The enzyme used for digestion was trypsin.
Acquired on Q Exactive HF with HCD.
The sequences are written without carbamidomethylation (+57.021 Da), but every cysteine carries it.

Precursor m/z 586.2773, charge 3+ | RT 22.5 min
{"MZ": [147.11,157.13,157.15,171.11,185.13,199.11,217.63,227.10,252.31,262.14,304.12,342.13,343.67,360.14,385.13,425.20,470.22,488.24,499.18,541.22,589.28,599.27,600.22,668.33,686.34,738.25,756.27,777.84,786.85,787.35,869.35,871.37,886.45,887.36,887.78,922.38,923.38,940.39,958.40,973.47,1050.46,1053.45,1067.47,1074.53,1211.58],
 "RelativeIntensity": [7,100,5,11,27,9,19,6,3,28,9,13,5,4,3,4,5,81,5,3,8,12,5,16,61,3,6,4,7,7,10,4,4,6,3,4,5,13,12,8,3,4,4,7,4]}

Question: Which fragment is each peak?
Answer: 147.11 [y1], 262.14 [y2], 488.24 [y4], 589.28 [y5], 686.34 [y6], 343.67 [y6^2], 886.45 [y8], 973.47 [y9], 1074.53 [y10], 1211.58 [y11], 786.85 [y14^2], 185.13 [b2], 871.37 [b8], 958.40 [b9], 470.22 [y4-H2O], 668.33 [y6-H2O], 777.84 [y14-H2O^2], 940.39 [b9-H2O], 157.13 [a2], 171.11 [internal PT-CO], 199.11 [internal PT], 227.10 [internal PE], 342.13 [internal PED], 385.13 [internal SCH], 425.20 [internal PTPE], 787.35 [y14^2 iso1]

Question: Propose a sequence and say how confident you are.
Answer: ALNSCHTSSLPTPEDK (99%)

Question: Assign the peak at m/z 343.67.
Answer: m/z 343.67 is labelled y6^2, which refers to the last 6 residues (PTPEDK), charge 2+.